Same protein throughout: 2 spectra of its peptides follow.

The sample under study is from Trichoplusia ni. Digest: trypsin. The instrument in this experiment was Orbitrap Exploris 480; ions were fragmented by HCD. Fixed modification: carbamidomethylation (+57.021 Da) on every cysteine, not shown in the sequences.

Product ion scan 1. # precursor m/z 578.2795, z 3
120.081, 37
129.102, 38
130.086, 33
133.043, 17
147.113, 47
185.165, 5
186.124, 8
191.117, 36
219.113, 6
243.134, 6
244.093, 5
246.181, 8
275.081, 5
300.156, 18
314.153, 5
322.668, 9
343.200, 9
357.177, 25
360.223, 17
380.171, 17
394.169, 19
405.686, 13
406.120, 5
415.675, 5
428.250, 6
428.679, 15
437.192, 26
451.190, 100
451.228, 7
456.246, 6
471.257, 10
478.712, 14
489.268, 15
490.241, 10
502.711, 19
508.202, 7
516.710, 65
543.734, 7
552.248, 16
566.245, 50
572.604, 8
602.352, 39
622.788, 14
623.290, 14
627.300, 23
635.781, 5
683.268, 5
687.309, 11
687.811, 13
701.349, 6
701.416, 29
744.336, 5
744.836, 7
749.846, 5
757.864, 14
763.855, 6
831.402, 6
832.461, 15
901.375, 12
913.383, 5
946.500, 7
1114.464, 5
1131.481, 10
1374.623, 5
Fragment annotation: 120.08 is immonium F; 129.10 is y1-H2O; 130.09 is y1-NH3; 133.04 is immonium C(cam); 147.11 is y1; 191.12 is a2; 219.11 is b2; 243.13 is LE internal; 244.09 is EN internal; 246.18 is y2; 275.08 is CN internal; 314.15 is b5^2+; 343.20 is y3-NH3; 357.18 is LEN internal; 360.22 is y3; 394.17 is b6^2+; 406.12 is CNM internal; 451.19 is b7^2+; 456.25 is VLEN internal; 471.26 is y4-H2O; 489.27 is y4; 490.24 is b4; 508.20 is b8-NH3^2+; 516.71 is b8^2+; 566.25 is b9^2+; 572.60 is precursor-NH3^3+; 602.35 is y5; 622.79 is b10^2+; 623.29 is b10^2+ isotope; 627.30 is b5; 687.31 is b11^2+; 687.81 is b11^2+ isotope; 701.42 is y6; 744.34 is b12^2+; 744.84 is b12^2+ isotope; 757.86 is y12^2+; 831.40 is y13^2+; 832.46 is y7; 901.38 is b7; 946.50 is y8; 1114.46 is b9-NH3; 1131.48 is b9
Best match: AFDRHCNMVLENVK (confidence 0.99)

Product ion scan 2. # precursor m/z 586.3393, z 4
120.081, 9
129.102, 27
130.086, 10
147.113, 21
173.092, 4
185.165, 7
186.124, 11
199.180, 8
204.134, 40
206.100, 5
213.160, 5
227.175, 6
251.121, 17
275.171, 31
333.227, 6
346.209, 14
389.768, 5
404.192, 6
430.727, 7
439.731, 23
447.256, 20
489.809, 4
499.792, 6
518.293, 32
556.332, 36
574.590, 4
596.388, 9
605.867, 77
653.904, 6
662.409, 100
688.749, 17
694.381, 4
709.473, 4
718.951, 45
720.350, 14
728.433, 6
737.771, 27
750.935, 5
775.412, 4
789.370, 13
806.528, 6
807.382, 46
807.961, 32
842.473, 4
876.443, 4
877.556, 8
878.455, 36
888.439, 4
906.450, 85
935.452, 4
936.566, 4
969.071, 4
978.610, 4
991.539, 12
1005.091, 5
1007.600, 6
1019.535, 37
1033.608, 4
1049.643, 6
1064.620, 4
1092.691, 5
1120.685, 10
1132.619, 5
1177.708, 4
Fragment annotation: 120.08 is immonium F; 129.10 is y1-H2O; 130.09 is y1-NH3; 147.11 is y1; 173.09 is AT internal; 185.17 is VI-CO internal; 186.12 is y2-H2O; 199.18 is IL-CO internal; 204.13 is y2; 213.16 is VI internal; 227.18 is IL internal; 251.12 is a2; 275.17 is y3; 346.21 is y4; 404.19 is b7^2+; 447.26 is y5; 499.79 is y10^2+; 518.29 is y6; 556.33 is y11^2+; 605.87 is y12^2+; 662.41 is y13^2+; 688.75 is y20^3+; 718.95 is y14^2+; 720.35 is b6; 728.43 is y8; 737.77 is y21^3+; 750.94 is b13^2+; 789.37 is b7-H2O; 807.38 is b7; 807.96 is b14^2+; 842.47 is y9; 878.46 is a8; 888.44 is b8-H2O; 906.45 is b8; 991.54 is a9; 1019.54 is b9; 1132.62 is b10
Best match: MFLRGDSVILVLRNPLATAAGK (confidence 0.99)

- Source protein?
  Small nuclear ribonucleoprotein Sm D2 (LOC113495364, A0A7E5VNE9).

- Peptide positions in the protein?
  AFDRHCNMVLENVK (58-71), MFLRGDSVILVLRNPLATAAGK (98-119).

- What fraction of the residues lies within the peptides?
  36 out of 119 residues (30%).